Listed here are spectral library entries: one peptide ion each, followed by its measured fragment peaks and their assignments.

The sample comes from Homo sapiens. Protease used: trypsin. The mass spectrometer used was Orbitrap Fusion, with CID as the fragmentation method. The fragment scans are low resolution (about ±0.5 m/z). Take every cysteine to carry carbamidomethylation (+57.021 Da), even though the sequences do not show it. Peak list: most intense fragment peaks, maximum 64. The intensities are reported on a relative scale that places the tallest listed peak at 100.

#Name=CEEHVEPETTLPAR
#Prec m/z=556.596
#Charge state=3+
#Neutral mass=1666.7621
m/z (Th) | relative abundance | Ion
199.1 | 7 | 
227.1 | 19 | 
228.5 | 9 | 
328.2 | 9 | b5++
329.7 | 8 | y6++
343.2 | 86 | y3
344.2 | 27 | 
392.9 | 41 | b6++
393.8 | 7 | 
425.1 | 6 | 
434.0 | 37 | y8-H2O++
435.0 | 7 | 
441.5 | 26 | b7++
442.9 | 66 | y8++
443.8 | 13 | 
456.4 | 39 | y4
457.3 | 13 | y4 iso1
460.0 | 9 | 
462.6 | 11 | 
491.5 | 8 | 
492.3 | 7 | 
506.0 | 28 | b8++
506.8 | 8 | 
522.4 | 11 | 
539.3 | 21 | 
545.0 | 46 | 
547.2 | 11 | 
548.2 | 10 | 
551.0 | 63 | precursor-H2O+++
559.3 | 8 | 
575.7 | 10 | 
584.5 | 15 | 
589.0 | 32 | 
589.8 | 11 | 
598.1 | 32 | b10-H2O++
598.9 | 11 | 
613.1 | 7 | 
655.3 | 26 | b5
656.4 | 13 | b5 iso1
658.5 | 74 | y6
659.5 | 31 | y6 iso1
660.4 | 10 | 
689.6 | 8 | 
690.4 | 9 | 
704.4 | 8 | 
718.0 | 9 | 
733.7 | 6 | 
756.3 | 8 | a6
767.4 | 9 | 
769.4 | 12 | 
784.4 | 100 | b6
785.3 | 73 | 
786.4 | 19 | 
787.5 | 22 | y7
866.5 | 11 | y8-H2O
884.5 | 30 | y8
885.5 | 20 | y8 iso1
1010.5 | 29 | b8
1011.4 | 23 | b8 iso1
1012.5 | 7 | 
1094.5 | 9 | 
1111.5 | 7 | b9
1194.5 | 14 | b10-H2O
1195.6 | 15 | 
$$$$
Probability: 0.99